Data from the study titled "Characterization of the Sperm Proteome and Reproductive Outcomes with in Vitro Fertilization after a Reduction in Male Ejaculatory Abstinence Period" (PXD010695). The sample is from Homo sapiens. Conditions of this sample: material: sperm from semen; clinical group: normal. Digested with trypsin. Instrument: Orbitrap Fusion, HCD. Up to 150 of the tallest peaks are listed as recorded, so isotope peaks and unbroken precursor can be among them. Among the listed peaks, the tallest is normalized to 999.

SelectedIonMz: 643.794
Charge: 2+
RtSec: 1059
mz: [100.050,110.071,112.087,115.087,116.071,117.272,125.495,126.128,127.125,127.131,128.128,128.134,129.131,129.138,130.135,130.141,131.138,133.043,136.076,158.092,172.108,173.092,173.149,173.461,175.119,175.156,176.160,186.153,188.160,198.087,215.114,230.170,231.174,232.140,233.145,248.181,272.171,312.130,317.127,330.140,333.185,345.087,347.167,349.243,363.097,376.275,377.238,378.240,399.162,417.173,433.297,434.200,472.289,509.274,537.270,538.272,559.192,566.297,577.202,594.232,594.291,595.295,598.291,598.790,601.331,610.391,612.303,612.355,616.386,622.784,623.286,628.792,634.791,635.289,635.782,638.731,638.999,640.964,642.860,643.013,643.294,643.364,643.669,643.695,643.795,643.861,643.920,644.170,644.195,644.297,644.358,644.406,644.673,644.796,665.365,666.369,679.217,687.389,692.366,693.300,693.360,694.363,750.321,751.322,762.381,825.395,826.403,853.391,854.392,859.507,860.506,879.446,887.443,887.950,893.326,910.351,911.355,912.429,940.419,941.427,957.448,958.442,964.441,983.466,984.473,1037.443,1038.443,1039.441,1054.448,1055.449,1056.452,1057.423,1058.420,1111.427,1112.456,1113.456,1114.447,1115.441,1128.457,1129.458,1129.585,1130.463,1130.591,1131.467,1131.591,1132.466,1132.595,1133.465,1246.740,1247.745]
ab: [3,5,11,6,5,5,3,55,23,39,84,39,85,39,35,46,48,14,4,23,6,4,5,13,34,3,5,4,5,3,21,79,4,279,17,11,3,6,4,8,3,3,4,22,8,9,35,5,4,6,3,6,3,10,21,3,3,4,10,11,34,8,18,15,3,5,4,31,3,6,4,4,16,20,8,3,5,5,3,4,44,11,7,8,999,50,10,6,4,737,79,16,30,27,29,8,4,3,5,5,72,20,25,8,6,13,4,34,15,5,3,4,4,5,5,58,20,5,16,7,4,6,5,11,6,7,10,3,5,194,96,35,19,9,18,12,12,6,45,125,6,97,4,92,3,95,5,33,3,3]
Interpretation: [+229.1629]-FC[+57.0215]GVC[+57.0215]SDGR (very strong)
Molecular formula: C49[13C]4H84N15[15N]O17S2 | Calculated mass: 1285.5746 Da | Matched intensity: 59% | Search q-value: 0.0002 | From protein: CCN family member 3 (CCN3, P48745) | Protein positions: 291-299 | Protein's organism: Homo sapiens
What each peak is:
imm. R-NH3: 112.087
tag reporter: 126.128
tag reporter: 127.125
tag reporter: 127.131
tag reporter: 128.128
tag reporter: 128.134
tag reporter: 129.131
tag reporter: 129.138
tag reporter: 130.135
tag reporter: 130.141
tag reporter: 131.138
imm. C(cam): 133.043
y1-NH3: 158.092
y1: 175.119
y2-NH3: 215.114
intact tag: 230.170
intact tag 13C: 231.174
y2: 232.140
y2 13C: 233.145
int C[+57.0215]GV: 317.127
y3-NH3: 330.140
int C[+57.0215]SD-H2O: 345.087
y3: 347.167
a1: 349.243
int C[+57.0215]SD: 363.097
b1: 377.238
b1 13C: 378.240
y4-NH3: 417.173
y4: 434.200
a2: 509.274
b2: 537.270
b2 13C: 538.272
a3: 566.297
y5-NH3: 577.202
y5: 594.232
b3: 594.291
b3 13C: 595.295
precursor-H2O++: 634.791
precursor-H2O++ 13C: 635.289
precursor++: 643.795
a4: 665.365
a4 13C: 666.369
y6: 693.300
b4: 693.360
b4 13C: 694.363
y7: 750.321
y7 13C: 751.322
a5: 825.395
a5 13C: 826.403
b5: 853.391
b5 13C: 854.392
y8-NH3: 893.326
y8: 910.351
y8 13C: 911.355
a6: 912.429
b6: 940.419
b6 13C: 941.427
b7-H2O: 1037.443
b7: 1055.449
b7 13C: 1056.452